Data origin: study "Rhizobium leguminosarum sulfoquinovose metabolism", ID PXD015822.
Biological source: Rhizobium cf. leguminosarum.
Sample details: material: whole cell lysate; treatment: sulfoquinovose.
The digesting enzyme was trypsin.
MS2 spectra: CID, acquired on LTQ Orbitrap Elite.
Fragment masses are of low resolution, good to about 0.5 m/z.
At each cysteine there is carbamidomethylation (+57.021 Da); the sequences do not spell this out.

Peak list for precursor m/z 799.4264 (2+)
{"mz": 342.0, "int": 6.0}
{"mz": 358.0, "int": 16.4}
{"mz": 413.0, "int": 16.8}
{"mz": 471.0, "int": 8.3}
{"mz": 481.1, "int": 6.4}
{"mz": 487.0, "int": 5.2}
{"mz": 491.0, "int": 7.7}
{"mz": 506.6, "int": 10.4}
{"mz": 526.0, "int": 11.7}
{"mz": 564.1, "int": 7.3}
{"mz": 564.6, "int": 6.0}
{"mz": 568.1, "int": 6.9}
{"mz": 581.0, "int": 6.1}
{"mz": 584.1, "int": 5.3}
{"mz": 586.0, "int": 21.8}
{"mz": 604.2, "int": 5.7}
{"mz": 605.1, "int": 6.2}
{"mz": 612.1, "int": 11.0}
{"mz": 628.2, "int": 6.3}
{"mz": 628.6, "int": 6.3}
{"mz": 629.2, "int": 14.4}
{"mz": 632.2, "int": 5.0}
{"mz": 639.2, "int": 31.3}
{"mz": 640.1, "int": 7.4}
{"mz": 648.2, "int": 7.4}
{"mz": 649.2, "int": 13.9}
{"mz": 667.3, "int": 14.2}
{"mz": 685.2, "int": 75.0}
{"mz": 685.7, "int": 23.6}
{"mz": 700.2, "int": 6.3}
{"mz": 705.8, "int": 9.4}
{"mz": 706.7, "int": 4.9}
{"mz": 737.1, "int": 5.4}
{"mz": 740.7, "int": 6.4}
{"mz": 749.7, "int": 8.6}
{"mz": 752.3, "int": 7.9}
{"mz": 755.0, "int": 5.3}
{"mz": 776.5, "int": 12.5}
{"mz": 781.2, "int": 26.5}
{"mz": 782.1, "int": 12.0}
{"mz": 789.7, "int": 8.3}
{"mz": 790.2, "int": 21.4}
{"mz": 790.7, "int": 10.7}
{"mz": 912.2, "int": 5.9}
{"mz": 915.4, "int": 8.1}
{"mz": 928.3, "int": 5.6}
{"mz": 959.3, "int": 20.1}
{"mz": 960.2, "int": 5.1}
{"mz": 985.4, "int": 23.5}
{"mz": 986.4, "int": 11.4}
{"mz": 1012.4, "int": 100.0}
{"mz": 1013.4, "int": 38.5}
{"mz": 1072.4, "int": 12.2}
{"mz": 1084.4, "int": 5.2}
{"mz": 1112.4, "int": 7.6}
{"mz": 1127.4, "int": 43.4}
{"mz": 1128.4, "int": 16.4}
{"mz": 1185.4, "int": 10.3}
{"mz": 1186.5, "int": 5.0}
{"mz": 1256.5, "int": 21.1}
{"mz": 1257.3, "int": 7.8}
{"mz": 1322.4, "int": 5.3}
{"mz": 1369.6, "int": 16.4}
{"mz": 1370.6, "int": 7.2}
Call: VELEDPYILIHEK (0.65); else VELEDPYILLHEK (0.30)
I/L variants: identical fragment masses.
Precursor neutral mass: 1596.838 Da
Assigned peaks (top candidate): y3 +HEK at 413.0, y4 +I at 526.0, y5 +L at 639.2, y6 +I at 752.3, y7 +Y at 915.4, y8 +P at 1012.4, y8^2 at 506.6, y9 +D at 1127.4, y9^2 at 564.1, y10 +E at 1256.5, y10^2 at 629.2, y11 +L at 1369.6, y11^2 at 685.2, y12^2 +E at 749.7, b3 +VEL at 342.0, b4 +E at 471.0, b5 +D at 586.0, b8 +PYI at 959.3, b9 +L at 1072.4, b10 +I at 1185.4, b11 +H at 1322.4, y12-H2O^2 at 740.7, b5-H2O at 568.1, prec-H2O^2 at 790.2, y5 iso1 at 640.1, b8 iso1 at 960.2, y8 iso1 at 1013.4, y9 iso1 at 1128.4, b10 iso1 at 1186.5, y10 iso1 at 1257.3, y11 iso1 at 1370.6